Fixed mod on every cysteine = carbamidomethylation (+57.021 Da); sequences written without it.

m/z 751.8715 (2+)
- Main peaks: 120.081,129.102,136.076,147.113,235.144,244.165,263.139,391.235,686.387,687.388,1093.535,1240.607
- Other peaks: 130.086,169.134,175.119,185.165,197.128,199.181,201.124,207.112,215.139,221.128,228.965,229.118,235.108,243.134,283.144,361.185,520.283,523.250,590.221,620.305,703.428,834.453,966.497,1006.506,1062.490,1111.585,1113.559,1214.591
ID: VYFSGDMGAAIFPK (confidence 99%)
PTMs: none
Molecular formula: C71H103N15O19S
Mass error: +0.6 ppm
Intensity explained: 69%
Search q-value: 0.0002
Precursor neutral mass: 1501.728 Da
Ion assignments: 120.081 = immonium F; 129.102 = y1-H2O; 130.086 = y1-NH3; 136.076 = immonium Y; 147.113 = y1; 207.112 = int FS-CO; 235.108 = int FS; 235.144 = a2; 244.165 = y2; 263.139 = b2; 391.235 = y3; 686.387 = y7-NH3; 834.453 = y8; 1006.506 = y10; 1093.535 = y11; 1240.607 = y12

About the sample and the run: Conditions of this sample: organism: Metallosphaera javensis and Candidatus Micrarchaeota ARM-1; material: whole cells; treatment: co-culture with symbiont ARM-1. Digest: trypsin. Fragmentation by HCD; spectra measured on Orbitrap Exploris 480.